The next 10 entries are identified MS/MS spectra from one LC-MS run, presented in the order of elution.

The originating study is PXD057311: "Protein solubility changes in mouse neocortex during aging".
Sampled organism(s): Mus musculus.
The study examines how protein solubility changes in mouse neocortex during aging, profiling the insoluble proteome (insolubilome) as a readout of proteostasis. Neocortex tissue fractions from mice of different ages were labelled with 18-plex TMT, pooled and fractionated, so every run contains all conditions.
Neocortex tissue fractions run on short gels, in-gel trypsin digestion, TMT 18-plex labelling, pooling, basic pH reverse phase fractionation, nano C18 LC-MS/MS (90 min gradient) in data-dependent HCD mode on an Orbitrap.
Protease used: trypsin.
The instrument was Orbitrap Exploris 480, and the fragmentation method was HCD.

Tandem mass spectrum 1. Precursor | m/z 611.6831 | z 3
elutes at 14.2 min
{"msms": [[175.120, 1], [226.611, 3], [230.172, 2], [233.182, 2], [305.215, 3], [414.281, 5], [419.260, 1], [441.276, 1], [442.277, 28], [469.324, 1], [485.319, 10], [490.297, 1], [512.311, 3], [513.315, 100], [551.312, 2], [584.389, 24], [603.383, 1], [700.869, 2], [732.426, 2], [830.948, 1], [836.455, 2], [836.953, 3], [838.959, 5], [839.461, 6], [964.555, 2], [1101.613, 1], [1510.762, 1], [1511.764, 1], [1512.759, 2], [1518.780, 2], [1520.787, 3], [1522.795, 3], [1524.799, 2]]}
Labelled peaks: y6 964.555; y7 +H 1101.613; y7++ 551.312; b1 +(+304.21)-N 419.260; b2 +A 490.297; b3 +L 603.383; b4 +E 732.426; whole tag 305.215
What it could be:
1. (+304.21)-NALEHGGQDRK(+304.21) (prob. 0.90)
Modified residues: a TMTpro tag on the N-terminus and a TMTpro tag on K11 | Theoretical neutral mass: 1832.0150 Da | Protein match: Serine/threonine-protein phosphatase 6 regulatory subunit 2 (Ppp6r2, Q8R3Q2) | Residues: 643-653 | Protein's organism: Mus musculus | Precursor neutral mass: 1832.027 Da | Order taken from the database: G6-K11

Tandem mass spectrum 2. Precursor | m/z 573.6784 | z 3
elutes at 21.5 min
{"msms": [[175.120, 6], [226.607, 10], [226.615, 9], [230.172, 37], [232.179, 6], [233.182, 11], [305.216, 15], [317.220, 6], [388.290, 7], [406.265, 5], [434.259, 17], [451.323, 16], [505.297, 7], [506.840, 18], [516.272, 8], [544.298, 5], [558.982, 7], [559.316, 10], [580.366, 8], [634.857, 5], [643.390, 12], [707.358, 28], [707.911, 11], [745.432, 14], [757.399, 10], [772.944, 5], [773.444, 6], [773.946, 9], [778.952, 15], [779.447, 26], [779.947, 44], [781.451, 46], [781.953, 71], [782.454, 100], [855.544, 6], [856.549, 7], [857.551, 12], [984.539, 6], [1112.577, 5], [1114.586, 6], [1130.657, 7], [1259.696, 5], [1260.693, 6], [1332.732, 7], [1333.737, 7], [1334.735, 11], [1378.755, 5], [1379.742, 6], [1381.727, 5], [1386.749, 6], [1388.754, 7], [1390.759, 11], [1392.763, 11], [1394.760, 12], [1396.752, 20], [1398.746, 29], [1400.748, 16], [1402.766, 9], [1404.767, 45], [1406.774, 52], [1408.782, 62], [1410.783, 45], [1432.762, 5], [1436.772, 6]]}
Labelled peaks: y1 +K(+304.21) 451.323; y2 +E 580.366; y3++ +K(+304.21) 506.840; y6++ +ASD 643.390; b1 +(+304.21)-E 434.259; b2 +A 505.297; b4 +SD 707.358; b6++ +K(+304.21)E 634.857; a1 406.265; whole tag 305.216
What it could be:
1. (+304.21)-EASDK(+304.21)EK(+304.21) (prob. 0.90)
Modified residues: a TMTpro tag on the N-terminus, a TMTpro tag on K5 and a TMTpro tag on K7 | Theoretical neutral mass: 1718.0032 Da | Precursor neutral mass: 1718.013 Da | Order taken from the database: S3-D4

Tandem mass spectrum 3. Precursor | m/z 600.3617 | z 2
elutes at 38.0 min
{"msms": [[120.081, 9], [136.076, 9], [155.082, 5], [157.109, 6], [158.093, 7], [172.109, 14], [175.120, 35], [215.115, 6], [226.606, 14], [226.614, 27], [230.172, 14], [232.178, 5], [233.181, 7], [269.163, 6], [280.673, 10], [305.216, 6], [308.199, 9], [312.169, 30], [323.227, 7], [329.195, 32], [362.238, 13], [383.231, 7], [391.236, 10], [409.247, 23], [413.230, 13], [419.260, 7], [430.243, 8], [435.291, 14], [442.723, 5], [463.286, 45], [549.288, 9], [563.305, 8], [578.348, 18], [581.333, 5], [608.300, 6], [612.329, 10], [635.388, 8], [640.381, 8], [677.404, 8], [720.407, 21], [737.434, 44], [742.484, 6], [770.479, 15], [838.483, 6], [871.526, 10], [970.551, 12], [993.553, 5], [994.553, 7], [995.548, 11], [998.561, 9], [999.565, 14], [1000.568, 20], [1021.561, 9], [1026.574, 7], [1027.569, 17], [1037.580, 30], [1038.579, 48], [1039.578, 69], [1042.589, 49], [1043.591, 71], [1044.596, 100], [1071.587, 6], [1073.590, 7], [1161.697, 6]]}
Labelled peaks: y1 +R 175.120; y3 +PG 329.195; y4 +T 430.243; y6 +PL 640.381; y7 +P 737.434; y8 +T 838.483; b1 +(+304.21)-G 362.238; b2 +T 463.286; b5 +PPL 770.479; b6 +T 871.526; y1-H2O 157.109; y1-NH3 158.093; y2-NH3 215.115; y3-NH3 312.169; y7-NH3 720.407; a2 435.291; a5 742.484; internal-PPL 308.199; internal-TPPL 409.247; whole tag 305.216
What it could be:
1. (+304.21)-GTPPLTPGR (prob. 0.99)
Modified residues: a TMTpro tag on the N-terminus | Theoretical neutral mass: 1198.6995 Da | Protein match: Potassium/sodium hyperpolarization-activated cyclic nucleotide-gated channel 4 (Hcn4, O70507) | Residues: 1070-1078 | Protein's organism: Mus musculus | Precursor neutral mass: 1198.709 Da | Order taken from the database: P4-L5, P7-G8

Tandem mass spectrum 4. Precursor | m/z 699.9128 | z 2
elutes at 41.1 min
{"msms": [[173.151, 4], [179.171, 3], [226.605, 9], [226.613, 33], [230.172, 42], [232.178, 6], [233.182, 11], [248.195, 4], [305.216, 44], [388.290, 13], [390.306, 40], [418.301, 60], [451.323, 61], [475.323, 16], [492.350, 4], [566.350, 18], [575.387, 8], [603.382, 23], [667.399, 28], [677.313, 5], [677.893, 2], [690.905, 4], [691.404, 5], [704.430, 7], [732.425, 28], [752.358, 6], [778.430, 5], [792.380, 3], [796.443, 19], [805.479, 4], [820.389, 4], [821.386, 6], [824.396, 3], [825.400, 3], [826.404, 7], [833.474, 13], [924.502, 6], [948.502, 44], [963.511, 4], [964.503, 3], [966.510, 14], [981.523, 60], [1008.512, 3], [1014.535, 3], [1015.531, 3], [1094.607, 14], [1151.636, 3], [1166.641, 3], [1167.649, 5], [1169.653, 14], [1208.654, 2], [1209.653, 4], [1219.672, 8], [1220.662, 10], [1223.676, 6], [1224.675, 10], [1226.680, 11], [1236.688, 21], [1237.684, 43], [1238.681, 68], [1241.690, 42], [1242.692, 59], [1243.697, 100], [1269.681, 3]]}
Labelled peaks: y1 +K(+304.21) 451.323; y2 +D 566.350; y3 +T 667.399; y4 +E 796.443; y5 +Q 924.502; y6 +G 981.523; b1 +(+304.21)-I 418.301; b2 +G 475.323; b3 +Q 603.382; b4 +E 732.425; b5 +T 833.474; b6 +D 948.502; y4-H2O 778.430; y6-H2O 963.511; y6-NH3 964.503; a1 390.306; a3 575.387; a4 704.430; a5 805.479; p-H2O++ 690.905; p-NH3++ 691.404; whole tag 305.216
What it could be:
1. (+304.21)-IGQETDK(+304.21) (prob. 0.90)
2. (+304.21)-LGQETDK(+304.21) (prob. 0.10)
Modified residues: a TMTpro tag on the N-terminus and a TMTpro tag on K7 | Theoretical neutral mass: 1397.8011 Da | Precursor neutral mass: 1397.811 Da | Order taken from the database: none

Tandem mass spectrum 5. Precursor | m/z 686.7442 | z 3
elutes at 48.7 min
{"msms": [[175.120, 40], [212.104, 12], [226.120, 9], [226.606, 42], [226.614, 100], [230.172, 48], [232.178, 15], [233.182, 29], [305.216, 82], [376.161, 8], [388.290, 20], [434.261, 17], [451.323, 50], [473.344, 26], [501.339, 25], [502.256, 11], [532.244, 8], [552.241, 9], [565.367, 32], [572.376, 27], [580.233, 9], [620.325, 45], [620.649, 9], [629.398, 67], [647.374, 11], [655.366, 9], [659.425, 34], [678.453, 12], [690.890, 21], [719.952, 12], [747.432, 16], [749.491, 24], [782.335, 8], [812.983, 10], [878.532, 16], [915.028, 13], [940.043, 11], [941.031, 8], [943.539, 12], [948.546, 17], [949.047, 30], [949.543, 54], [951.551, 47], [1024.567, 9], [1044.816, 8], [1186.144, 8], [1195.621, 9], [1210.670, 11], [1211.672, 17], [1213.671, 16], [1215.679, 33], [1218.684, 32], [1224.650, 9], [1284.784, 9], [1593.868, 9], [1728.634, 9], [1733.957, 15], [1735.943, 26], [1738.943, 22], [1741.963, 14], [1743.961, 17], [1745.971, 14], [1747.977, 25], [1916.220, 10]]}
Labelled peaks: y1 +K(+304.21) 451.323; y2 +N 565.367; y3 +L 678.453; y4 +A 749.491; y5 +E 878.532; y7++ +QK(+304.21) 719.952; y9++ +AD 812.983; b1 +(+304.21)-E 434.261; b3 +AD 620.325; b6++ +QK(+304.21)E 655.366; b7++ +A 690.890; b8++ +L 747.432; whole tag 305.216
What it could be:
1. (+304.21)-EADQK(+304.21)EALNK(+304.21) (prob. 0.99)
Modified residues: a TMTpro tag on the N-terminus, a TMTpro tag on K5 and a TMTpro tag on K10 | Theoretical neutral mass: 2057.1939 Da | Protein match: Formin-binding protein 1-like (Fnbp1l, Q8K012) | Residues: 421-430 | Protein's organism: Mus musculus | Precursor neutral mass: 2057.211 Da | Order taken from the database: A2-D3, Q4-K5

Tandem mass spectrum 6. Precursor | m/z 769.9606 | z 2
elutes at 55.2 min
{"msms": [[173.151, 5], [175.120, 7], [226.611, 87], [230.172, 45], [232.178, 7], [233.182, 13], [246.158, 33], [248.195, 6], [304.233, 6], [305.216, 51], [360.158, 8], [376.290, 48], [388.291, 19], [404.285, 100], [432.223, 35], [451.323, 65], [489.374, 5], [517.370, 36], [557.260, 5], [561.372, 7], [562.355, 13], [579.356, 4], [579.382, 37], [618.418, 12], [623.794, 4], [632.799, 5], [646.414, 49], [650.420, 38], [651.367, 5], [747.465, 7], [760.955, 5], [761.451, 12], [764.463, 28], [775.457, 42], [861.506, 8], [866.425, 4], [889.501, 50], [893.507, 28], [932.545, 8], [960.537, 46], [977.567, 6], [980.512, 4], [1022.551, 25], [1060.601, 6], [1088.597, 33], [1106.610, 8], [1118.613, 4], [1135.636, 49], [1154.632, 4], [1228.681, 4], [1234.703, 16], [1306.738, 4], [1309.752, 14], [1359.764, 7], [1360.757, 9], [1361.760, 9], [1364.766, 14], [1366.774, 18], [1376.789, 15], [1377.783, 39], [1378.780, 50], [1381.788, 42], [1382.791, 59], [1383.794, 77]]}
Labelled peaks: y1 +K(+304.21) 451.323; y2 +Q 579.382; y3 +A 650.420; y4 +N 764.463; y5 +E 893.507; y6 +E 1022.551; y7 +L 1135.636; b1 +(+304.21)-V 404.285; b2 +L 517.370; b3 +E 646.414; b4 +E 775.457; b5 +N 889.501; b6 +A 960.537; b7 +Q 1088.597; y2-H2O 561.372; y2-NH3 562.355; y7-NH3 1118.613; a1 376.290; a2 489.374; a3 618.418; a4 747.465; a5 861.506; a6 932.545; a7 1060.601; p-H2O++ 760.955; p-NH3++ 761.451; whole tag 305.216
What it could be:
1. (+304.21)-VLEENAQK(+304.21) (prob. 0.99)
Modified residues: a TMTpro tag on the N-terminus and a TMTpro tag on K8 | Theoretical neutral mass: 1537.8961 Da | Precursor neutral mass: 1537.907 Da | Order taken from the database: none

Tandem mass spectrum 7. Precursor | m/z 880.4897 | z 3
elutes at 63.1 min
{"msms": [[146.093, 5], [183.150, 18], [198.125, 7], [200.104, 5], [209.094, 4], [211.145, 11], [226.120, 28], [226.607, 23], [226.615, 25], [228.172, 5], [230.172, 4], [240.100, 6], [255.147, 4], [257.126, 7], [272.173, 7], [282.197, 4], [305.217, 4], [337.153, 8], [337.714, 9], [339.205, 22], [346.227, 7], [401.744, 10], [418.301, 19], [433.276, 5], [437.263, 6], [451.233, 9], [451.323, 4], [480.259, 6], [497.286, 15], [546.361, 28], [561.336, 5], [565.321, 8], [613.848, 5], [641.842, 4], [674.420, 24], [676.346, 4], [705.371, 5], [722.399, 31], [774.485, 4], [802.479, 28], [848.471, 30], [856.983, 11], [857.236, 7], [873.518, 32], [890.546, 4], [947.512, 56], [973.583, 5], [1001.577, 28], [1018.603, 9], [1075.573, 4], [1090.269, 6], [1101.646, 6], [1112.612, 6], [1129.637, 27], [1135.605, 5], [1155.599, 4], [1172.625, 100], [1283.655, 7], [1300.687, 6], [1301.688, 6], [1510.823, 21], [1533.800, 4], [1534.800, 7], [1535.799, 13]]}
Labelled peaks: y2 +PR 272.173; y4 +PQ 497.286; y6 +PQ 722.399; y8 +PQ 947.512; y9 +Q 1075.573; y10 +P 1172.625; y11 +Q 1300.687; y13 +PL 1510.823; b1 +(+304.21)-L 418.301; b2 +Q 546.361; b3 +Q 674.420; b4 +Q 802.479; b5 +A 873.518; b6 +Q 1001.577; b7 +Q 1129.637; y2-NH3 255.147; y4-NH3 480.259; y6-NH3 705.371; y10-NH3 1155.599; y11-NH3 1283.655; b7-NH3 1112.612; a4 774.485; a6 973.583; a7 1101.646; internal-PL-CO 183.150; internal-QP-CO 198.125; internal-QA 200.104; internal-PL 211.145; internal-QP 226.120; internal-QQ 257.126; internal-QPL 339.205; internal-QPQP 451.233; internal-PQPQPQ 676.346; whole tag 305.217; y11 isotope 1301.688
What it could be:
1. (+304.21)-LQQQAQQPLQPQPQPQPQPR (prob. 0.99)
Modified residues: a TMTpro tag on the N-terminus | Theoretical neutral mass: 2638.4264 Da | Protein match: Integrator complex subunit 7 (Ints7, A0A0R4J0E4) | Residues: 941-960 | Protein's organism: Mus musculus | Precursor neutral mass: 2638.447 Da | Order taken from the database: P8-L9, P13-Q14, P15-Q16, P17-Q18, P19-R20

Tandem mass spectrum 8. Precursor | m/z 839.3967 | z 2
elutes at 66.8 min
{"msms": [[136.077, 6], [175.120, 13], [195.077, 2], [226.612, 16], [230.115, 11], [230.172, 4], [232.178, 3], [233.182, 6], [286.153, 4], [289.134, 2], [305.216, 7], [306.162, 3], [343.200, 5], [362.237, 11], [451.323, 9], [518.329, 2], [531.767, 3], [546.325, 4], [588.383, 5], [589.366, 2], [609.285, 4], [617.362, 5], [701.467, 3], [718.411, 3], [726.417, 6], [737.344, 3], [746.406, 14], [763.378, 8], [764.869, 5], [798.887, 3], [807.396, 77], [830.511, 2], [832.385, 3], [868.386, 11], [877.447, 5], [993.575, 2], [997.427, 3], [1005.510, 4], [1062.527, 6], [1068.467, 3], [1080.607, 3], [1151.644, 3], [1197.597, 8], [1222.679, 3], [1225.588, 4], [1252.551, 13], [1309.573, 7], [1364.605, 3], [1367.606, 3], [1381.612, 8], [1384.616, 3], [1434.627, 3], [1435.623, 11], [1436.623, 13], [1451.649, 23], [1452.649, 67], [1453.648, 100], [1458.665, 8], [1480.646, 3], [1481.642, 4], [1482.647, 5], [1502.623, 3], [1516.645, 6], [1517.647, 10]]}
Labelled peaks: y1 +R 175.120; y2 +M 306.162; b1 +(+304.21)-G 362.237; b3 +PS 546.325; b4 +A 617.362; b5 +E 746.406; b6 +M 877.447; b7 +Q 1005.510; b8 +G 1062.527; b9 +Y 1225.588; y2-NH3 289.134; y5-CH4SO 609.285; y6-CH4SO 737.344; y7-CH4SO 868.386; y8-CH4SO 997.427; y9-CH4SO 1068.467; y11-CH4SO 1252.551; a3 518.329; a4 589.366; a5 718.411; a9 1197.597; p-CH4SO++ 807.396; immonium Y 136.077; whole tag 305.216
What it could be:
1. (+304.21)-GPSAEMQGYM(+15.99)MR (prob. 0.90)
Modified residues: a TMTpro tag on the N-terminus and oxidation on M10 | Theoretical neutral mass: 1676.7645 Da | Protein match: Ras/Rap GTPase-activating protein SynGAP (Syngap1, F6SEU4) | Residues: 750-761 | Protein's organism: Mus musculus | Precursor neutral mass: 1676.779 Da | Order taken from the database: P2-S3

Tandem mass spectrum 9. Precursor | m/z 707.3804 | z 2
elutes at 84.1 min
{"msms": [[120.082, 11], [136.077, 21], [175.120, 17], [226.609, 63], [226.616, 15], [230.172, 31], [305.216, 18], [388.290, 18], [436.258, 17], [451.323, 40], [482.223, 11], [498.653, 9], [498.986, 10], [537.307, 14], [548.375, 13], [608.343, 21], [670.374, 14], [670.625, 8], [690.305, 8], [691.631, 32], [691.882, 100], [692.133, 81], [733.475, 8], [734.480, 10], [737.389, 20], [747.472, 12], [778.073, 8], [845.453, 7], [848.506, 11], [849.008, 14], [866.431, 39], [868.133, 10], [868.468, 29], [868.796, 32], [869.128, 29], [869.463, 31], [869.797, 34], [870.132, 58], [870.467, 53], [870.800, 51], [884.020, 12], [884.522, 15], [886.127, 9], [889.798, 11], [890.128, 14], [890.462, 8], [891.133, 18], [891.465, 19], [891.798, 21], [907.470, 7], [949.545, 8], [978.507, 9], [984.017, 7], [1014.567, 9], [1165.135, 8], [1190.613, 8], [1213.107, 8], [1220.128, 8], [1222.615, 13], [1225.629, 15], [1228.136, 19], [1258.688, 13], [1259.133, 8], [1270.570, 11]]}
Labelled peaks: y1 +R 175.120; y8 978.507; b1 +(+304.21)-M 436.258; b2 +T 537.307; b3 +A 608.343; b4 +E 737.389; b8-NH3 1222.615; immonium F 120.082; whole tag 305.216
What it could be:
1. (+304.21)-MTAEQFLNR (prob. 0.90)
Modified residues: a TMTpro tag on the N-terminus | Theoretical neutral mass: 1412.7407 Da | Protein match: UBX domain-containing protein 11 (Ubxn11, Q9D572) | Residues: 325-333 | Protein's organism: Mus musculus | Precursor neutral mass: 1412.746 Da | Order taken from the database: Q5-N8

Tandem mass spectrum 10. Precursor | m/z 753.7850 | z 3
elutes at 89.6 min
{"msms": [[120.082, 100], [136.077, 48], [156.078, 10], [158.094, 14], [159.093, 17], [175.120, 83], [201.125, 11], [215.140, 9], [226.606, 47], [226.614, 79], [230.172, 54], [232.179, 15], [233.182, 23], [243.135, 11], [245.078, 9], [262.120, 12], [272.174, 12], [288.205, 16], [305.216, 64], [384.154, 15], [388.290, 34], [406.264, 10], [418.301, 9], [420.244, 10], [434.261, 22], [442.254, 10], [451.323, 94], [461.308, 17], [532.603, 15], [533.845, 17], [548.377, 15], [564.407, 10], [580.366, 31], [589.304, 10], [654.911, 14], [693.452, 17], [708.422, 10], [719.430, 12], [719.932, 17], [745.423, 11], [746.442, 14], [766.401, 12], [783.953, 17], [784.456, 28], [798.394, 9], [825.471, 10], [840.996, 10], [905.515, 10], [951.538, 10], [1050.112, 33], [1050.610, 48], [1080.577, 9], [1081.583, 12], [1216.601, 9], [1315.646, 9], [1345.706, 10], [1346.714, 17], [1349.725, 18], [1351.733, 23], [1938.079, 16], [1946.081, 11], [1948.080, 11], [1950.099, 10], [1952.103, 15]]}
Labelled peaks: y1 +K(+304.21) 451.323; y2 +E 580.366; y3 +L 693.452; y5 +EE 951.538; y6 +E 1080.577; b1 +(+304.21)-E 434.261; b4++ +K(+304.21)LS 533.845; b6++ +IE 654.911; b7++ +E 719.430; b8++ +E 783.953; a1 406.264; whole tag 305.216; b7++ isotope 719.932; b8++ isotope 784.456; y6 isotope 1081.583
What it could be:
1. (+304.21)-EK(+304.21)LSIEEELEK(+304.21) (prob. 0.99)
Modified residues: a TMTpro tag on the N-terminus, a TMTpro tag on K2 and a TMTpro tag on K11 | Theoretical neutral mass: 2258.3191 Da | Protein match: BTB/POZ domain-containing protein KCTD16 (Kctd16, Q5DTY9) | Residues: 386-396 | Protein's organism: Mus musculus | Precursor neutral mass: 2258.333 Da | Order taken from the database: K2-S4